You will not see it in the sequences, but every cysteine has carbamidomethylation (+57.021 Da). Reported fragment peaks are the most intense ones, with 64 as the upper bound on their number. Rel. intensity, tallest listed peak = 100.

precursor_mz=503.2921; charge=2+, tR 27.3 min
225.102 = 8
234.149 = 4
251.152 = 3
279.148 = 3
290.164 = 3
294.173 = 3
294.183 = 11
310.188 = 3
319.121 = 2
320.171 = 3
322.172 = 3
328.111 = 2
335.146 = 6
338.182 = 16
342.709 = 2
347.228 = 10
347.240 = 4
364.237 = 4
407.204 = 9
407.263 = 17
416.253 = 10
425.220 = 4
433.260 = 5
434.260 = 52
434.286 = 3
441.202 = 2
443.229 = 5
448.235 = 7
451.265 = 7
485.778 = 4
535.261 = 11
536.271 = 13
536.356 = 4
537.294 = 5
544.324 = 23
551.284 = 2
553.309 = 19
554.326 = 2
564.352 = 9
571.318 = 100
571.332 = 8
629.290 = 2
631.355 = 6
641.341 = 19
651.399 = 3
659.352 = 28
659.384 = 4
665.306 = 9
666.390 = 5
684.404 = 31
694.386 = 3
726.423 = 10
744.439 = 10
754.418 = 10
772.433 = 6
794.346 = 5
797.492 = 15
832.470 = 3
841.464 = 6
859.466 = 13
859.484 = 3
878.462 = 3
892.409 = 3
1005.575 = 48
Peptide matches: {"[Gln->pyro-Glu]-QPLIHSLSK": "near certain, 99%"}
PTMs: cyclisation to pyroglutamate on the N-terminus | Chemical formula: C46H76N12O13 | Intensity explained: 67% | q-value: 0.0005 | Stretches of unproven order: Q1-P2
Identified fragments:
225.102 = 8 <unassigned>
234.149 = 4 <y2>
251.152 = 3 <int(IH)>
279.148 = 3 <unassigned>
290.164 = 3 <unassigned>
294.173 = 3 <unassigned>
294.183 = 11 <a3>
310.188 = 3 <unassigned>
319.121 = 2 <unassigned>
320.171 = 3 <int(IHS-H2O)>
322.172 = 3 <b3>
328.111 = 2 <unassigned>
335.146 = 6 <unassigned>
338.182 = 16 <int(IHS)>
342.709 = 2 <y6++>
347.228 = 10 <y3>
347.240 = 4 <unassigned>
364.237 = 4 <unassigned>
407.204 = 9 <unassigned>
407.263 = 17 <unassigned>
416.253 = 10 <y4-H2O>
425.220 = 4 <unassigned>
433.260 = 5 <unassigned>
434.260 = 52 <y4>
434.286 = 3 <unassigned>
441.202 = 2 <unassigned>
443.229 = 5 <unassigned>
448.235 = 7 <unassigned>
451.265 = 7 <int(LIHS)>
485.778 = 4 <unassigned>
535.261 = 11 <unassigned>
536.271 = 13 <unassigned>
536.356 = 4 <unassigned>
537.294 = 5 <unassigned>
544.324 = 23 <unassigned>
551.284 = 2 <unassigned>
553.309 = 19 <y5-H2O>
554.326 = 2 <unassigned>
564.352 = 9 <unassigned>
571.318 = 100 <y5>
571.332 = 8 <unassigned>
629.290 = 2 <unassigned>
631.355 = 6 <a6>
641.341 = 19 <b6-H2O>
651.399 = 3 <unassigned>
659.352 = 28 <b6>
659.384 = 4 <unassigned>
665.306 = 9 <unassigned>
666.390 = 5 <y6-H2O>
684.404 = 31 <y6>
694.386 = 3 <unassigned>
726.423 = 10 <unassigned>
744.439 = 10 <a7>
754.418 = 10 <b7-H2O>
772.433 = 6 <b7>
794.346 = 5 <unassigned>
797.492 = 15 <y7>
832.470 = 3 <unassigned>
841.464 = 6 <b8-H2O>
859.466 = 13 <b8>
859.484 = 3 <unassigned>
878.462 = 3 <unassigned>
892.409 = 3 <unassigned>
1005.575 = 48 <prec>

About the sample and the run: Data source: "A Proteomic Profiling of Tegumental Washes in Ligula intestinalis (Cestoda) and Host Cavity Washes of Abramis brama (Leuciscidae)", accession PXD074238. The sample: extract: PBS wash with protease inhibitors. Digestion enzyme: trypsin. The instrument was timsTOF Pro.